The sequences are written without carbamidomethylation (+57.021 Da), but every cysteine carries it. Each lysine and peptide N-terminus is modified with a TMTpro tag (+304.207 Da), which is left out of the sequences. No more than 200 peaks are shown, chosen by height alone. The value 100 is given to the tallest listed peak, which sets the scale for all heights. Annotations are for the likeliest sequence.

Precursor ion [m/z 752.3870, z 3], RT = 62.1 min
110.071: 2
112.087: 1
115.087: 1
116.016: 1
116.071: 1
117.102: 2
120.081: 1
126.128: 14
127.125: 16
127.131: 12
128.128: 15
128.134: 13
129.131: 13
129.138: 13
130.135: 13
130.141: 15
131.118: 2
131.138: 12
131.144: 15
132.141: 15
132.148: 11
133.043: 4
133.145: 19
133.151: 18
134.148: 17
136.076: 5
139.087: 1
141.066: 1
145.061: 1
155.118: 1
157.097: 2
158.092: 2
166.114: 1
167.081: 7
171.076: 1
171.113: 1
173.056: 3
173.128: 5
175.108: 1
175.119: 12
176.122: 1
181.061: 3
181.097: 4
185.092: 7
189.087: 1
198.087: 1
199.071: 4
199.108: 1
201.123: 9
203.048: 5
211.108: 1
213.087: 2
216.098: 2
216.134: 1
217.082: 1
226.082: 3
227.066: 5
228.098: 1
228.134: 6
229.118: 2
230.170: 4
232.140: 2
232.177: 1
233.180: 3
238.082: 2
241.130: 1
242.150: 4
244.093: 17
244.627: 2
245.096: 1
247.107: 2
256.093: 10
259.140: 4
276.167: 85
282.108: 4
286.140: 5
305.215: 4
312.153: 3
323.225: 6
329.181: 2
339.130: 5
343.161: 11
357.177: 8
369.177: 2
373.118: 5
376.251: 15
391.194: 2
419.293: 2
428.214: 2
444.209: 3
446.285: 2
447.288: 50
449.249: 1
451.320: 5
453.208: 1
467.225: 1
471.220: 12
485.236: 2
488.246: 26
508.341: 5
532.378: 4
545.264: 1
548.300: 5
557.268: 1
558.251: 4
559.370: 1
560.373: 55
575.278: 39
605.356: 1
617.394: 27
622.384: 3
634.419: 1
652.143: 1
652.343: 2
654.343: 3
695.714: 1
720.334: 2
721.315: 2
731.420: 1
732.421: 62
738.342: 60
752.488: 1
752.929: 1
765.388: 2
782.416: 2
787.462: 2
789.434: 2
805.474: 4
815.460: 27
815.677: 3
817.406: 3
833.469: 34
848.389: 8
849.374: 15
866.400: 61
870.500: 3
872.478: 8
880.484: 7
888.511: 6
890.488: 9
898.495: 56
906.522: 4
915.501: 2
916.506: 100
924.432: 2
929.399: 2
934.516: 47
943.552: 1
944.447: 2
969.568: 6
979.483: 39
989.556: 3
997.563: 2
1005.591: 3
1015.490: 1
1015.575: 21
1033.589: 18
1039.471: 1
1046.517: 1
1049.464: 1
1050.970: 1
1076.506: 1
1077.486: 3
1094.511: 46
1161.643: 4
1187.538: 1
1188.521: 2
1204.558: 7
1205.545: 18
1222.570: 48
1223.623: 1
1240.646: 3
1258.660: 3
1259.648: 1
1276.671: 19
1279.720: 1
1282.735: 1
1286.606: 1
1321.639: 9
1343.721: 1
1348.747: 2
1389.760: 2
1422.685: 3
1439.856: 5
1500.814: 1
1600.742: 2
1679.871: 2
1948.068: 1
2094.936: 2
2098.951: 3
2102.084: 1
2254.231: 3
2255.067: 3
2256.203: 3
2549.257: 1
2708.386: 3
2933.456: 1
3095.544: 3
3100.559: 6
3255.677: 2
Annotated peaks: {"112.087": "imm(R-NH3)", "126.128": "reporter", "127.125": "reporter", "127.131": "reporter", "128.128": "reporter", "128.134": "reporter", "129.131": "reporter", "129.138": "reporter", "130.135": "reporter", "130.141": "reporter", "131.138": "reporter", "131.144": "reporter", "132.141": "reporter", "132.148": "reporter", "133.145": "reporter", "133.151": "reporter", "134.148": "reporter", "136.076": "imm(Y)", "145.061": "int(GD-CO)", "157.097": "int(SP-CO)", "158.092": "y1-NH3", "167.081": "int(SP-H2O)", "171.113": "int(IG)", "173.056": "int(GD)", "173.128": "int(TV-CO)", "175.119": "y1", "176.122": "y1 isotope", "185.092": "int(SP)", "189.087": "int(DT-CO)", "199.071": "int(DT-H2O)", "201.123": "int(TV)", "213.087": "int(PD)", "216.098": "int(QD-CO)", "217.082": "int(DT)", "228.134": "int(VQ)", "229.118": "int(DI)", "242.150": "int(IQ)", "244.093": "int(QD)", "244.627": "y4 2+", "245.096": "int(QD) isotope", "259.140": "y2-NH3", "276.167": "y2", "286.140": "int(IGD)", "305.215": "cleaved tag", "329.181": "int(TVQ)", "343.161": "int(VQD)", "357.177": "int(QDI)", "376.251": "b1", "391.194": "y3", "419.293": "a2", "444.209": "int(TVQD)", "447.288": "b2", "471.220": "y4-NH3", "485.236": "int(QDIQ)", "488.246": "y4", "532.378": "a3", "557.268": "y5-H2O", "558.251": "y5-NH3", "560.373": "b3", "575.278": "y5", "617.394": "b4", "720.334": "y6-H2O", "721.315": "y6-NH3", "732.421": "b5", "738.342": "y6", "805.474": "a6", "815.460": "b6-H2O", "833.469": "b6", "848.389": "y15 2+", "849.374": "y7-NH3", "866.400": "y7", "906.522": "a7", "916.506": "b7-H2O", "934.516": "b7", "979.483": "y8", "1005.591": "a8", "1015.575": "b8-H2O", "1033.589": "b8", "1076.506": "y9-H2O", "1077.486": "y9-NH3", "1094.511": "y9", "1161.643": "b9", "1204.558": "y10-H2O", "1205.545": "y10-NH3", "1222.570": "y10", "1258.660": "b10-H2O", "1259.648": "b10-NH3", "1276.671": "b10", "1321.639": "y11", "1389.760": "b11", "1422.685": "y12"}
Possible peptides:
* AAIGDTTVQDIQYSPDTR (99%)
Modifications: only the fixed ones | Monoisotopic mass: 2254.1402 Da | Bond coverage: 17 of 17 | Observed mass: 2254.139 Da | Order not shown by the fragments: none

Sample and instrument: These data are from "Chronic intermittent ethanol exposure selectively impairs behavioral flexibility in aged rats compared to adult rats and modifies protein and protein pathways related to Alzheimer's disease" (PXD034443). This one is from Rattus norvegicus. Recorded for this sample: material: hippocampus; time: young adult (8 weeks old at start); tmt mix: ethanol gavage and water gavage rats; fraction: 15. The digesting enzyme was trypsin. The instrument was Q Exactive HF.